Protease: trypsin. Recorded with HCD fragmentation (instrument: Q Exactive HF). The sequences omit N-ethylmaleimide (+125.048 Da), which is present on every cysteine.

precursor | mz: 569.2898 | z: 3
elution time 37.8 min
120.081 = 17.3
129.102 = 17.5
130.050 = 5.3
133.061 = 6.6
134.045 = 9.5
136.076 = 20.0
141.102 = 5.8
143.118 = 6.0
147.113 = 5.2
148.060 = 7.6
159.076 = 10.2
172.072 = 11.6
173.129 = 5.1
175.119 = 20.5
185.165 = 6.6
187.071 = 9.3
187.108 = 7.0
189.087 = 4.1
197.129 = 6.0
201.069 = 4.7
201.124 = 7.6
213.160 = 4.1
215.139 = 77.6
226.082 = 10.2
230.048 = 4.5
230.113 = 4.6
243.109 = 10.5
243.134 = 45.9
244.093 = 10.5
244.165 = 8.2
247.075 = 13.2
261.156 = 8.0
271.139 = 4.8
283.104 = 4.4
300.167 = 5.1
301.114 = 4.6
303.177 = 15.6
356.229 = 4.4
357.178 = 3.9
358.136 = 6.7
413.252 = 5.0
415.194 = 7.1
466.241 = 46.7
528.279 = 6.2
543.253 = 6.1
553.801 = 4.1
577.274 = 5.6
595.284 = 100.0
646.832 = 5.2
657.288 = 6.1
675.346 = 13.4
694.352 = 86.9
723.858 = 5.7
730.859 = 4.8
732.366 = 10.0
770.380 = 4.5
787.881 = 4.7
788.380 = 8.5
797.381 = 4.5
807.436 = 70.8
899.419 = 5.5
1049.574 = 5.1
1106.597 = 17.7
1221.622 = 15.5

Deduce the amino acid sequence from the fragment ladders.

For the precursor at m/z 569.2898 in charge state 3+, the neutral mass is 1704.848 Da.

The y-ion series, read from the C-terminus, with a start of 19.018 (water plus a proton):
y1 175.119: +156.101 = R
y2 303.177: +128.058 = Q
y3 466.241: +163.064 = Y
y4 595.284: +129.043 = E
y5 694.352: +99.068 = V
y6 807.436: +113.084 = L/I
y? 1049.574: +242.138 = a gap that fits E + L/I, or K + N (order open)
y? 1106.597: +57.023 = G
y? 1221.622: +115.025 = D
Spacing between the final y ion and MH+: 484.23 = an unresolved gap

The b ladder begins at 1.007 (a proton) and is read from the N-terminus:
b2 243.134: +242.127 = a gap that fits E + L/I, or K + N (order open)
b3 357.178: +114.044 = N
b? 657.288: +300.110 = a gap that fits H + Y, or N + W (order open)
b? 899.419: +242.131 = a gap that fits E + L/I, or K + N (order open)

Across the two ladders, b 357.178 to the complement of y 1221.622: 128.06 = a gap that fits Q, or A + G (order open)

Together the steps give [gap 242.127]N[gap 128.06]DG[gap 242.131]LVEYQR, with each open stretch written as its mass. Leu and Ile weigh the same, so both are written L.

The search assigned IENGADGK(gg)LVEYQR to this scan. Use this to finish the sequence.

IE accounts for the 242.127 gap (calc. 242.127).
GA accounts for the 128.06 gap (calc. 128.059).
K(gg) accounts for the 242.131 gap (calc. 242.138).
Peptide mass: 1704.843 Da (calculated).

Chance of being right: 99%
Ions assigned: immonium Y at 136.076, int. AD-CO at 159.076, int. NG at 172.072, y1 at 175.119, int. LV-CO at 185.165, int. AD at 187.071, int. LV at 213.160, a2 at 215.139, int. EN-H2O at 226.082, int. NGA at 243.109, b2 at 243.134, int. EN at 244.093, int. ENG-H2O at 283.104, int. GK(gg) at 300.167, int. ENG at 301.114, y2 at 303.177, int. K(gg)L at 356.229, b3 at 357.178, int. NGAD at 358.136, int. GK(gg)L at 413.252, int. DGK(gg) at 415.194, y3 at 466.241, int. DGK(gg)L at 528.279, y8^2 at 553.801, y4-H2O at 577.274, y4 at 595.284, y10^2 at 646.832, b7 at 657.288, y11^2 at 675.346, y5 at 694.352, y12-NH3^2 at 723.858, y12^2 at 732.366, y13-H2O^2 at 787.881, y13-NH3^2 at 788.380, y6 at 807.436, b8 at 899.419, y7 at 1049.574, y8 at 1106.597, y9 at 1221.622